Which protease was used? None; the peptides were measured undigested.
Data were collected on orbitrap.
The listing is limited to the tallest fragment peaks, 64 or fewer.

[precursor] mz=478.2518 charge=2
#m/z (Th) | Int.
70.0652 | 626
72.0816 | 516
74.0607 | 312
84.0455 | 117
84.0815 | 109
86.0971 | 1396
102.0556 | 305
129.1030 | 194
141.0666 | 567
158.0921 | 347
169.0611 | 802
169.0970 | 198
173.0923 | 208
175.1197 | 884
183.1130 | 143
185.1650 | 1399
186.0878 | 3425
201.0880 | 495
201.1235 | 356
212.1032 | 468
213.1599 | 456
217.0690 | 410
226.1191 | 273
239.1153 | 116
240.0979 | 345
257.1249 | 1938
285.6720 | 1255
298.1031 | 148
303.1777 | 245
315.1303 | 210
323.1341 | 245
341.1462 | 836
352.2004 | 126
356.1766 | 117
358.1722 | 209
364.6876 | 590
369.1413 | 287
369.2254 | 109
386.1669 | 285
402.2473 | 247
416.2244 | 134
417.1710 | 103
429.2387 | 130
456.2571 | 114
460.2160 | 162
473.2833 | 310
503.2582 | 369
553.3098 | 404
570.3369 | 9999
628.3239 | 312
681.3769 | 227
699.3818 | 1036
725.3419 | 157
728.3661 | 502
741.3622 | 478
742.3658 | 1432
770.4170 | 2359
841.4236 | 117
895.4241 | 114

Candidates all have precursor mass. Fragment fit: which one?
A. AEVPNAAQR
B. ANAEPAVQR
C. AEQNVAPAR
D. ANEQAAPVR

B, i.e. ANAEPAVQR. Matches (b and y ions) = 3 for A, 11 for B, 2 for C and 4 for D.

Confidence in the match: very strong
Peak assignments: y1 = 175.1197; y2 = 303.1777; y3 = 402.2473; y4 = 473.2833; y5 = 570.3369; y5++ = 285.6720; y6 = 699.3818; y7 = 770.4170; b2 = 186.0878; b3 = 257.1249; b4 = 386.1669; y4-NH3 = 456.2571; y5-NH3 = 553.3098; b2-NH3 = 169.0611; b3-H2O = 239.1153; b3-NH3 = 240.0979; b4-NH3 = 369.1413; a2 = 158.0921; a4 = 358.1722; internal PA = 169.0970; internal AE-CO = 173.0923; internal AE = 201.0880; internal NAE = 315.1303; imm P = 70.0652; imm V = 72.0816; imm E-H2O = 84.0455; imm E = 102.0556